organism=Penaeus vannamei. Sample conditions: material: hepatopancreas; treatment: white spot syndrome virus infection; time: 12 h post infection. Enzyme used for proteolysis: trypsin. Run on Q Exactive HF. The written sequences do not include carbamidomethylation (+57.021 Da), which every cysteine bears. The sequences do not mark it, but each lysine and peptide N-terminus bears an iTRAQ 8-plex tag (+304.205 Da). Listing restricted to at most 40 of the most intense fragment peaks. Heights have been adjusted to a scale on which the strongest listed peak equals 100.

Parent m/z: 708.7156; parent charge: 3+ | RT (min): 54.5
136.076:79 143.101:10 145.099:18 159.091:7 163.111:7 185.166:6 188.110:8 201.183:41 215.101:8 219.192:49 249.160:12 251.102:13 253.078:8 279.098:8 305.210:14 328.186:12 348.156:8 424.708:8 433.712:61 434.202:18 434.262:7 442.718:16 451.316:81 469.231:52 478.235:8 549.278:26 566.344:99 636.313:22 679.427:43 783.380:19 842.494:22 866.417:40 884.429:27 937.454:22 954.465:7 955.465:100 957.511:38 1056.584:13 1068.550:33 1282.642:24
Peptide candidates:
1. EDSFTAIVDYIDK - near certain
Modifications: only the fixed ones; Elemental formula: C82[13C]14H150N20[15N]2O31; Mass error: +0.1 ppm; Intensity explained: 68%; Cleavages seen: 11 of 12; Protein's organism: Penaeus vannamei; Observed mass: 2123.125 Da; Order taken from the database: E1-D2
Ion assignments:
- b6, 955.465
- y2, 566.344
- y1, 451.316
- Y immonium, 136.076
- y3, 679.427
- b5-18, 866.417
- y5, 957.511
- b7, 1068.550
- b5, 884.429
- b2, 549.278
- b9, 1282.642
- y4, 842.494
- b3, 636.313
- b6-18, 937.454
- b4, 783.380
- cleaved tag, 305.210
- y6, 1056.584
- internal-DY-28, 251.102
- internal-IVD, 328.186
- internal-DY, 279.098
- internal-VD, 215.101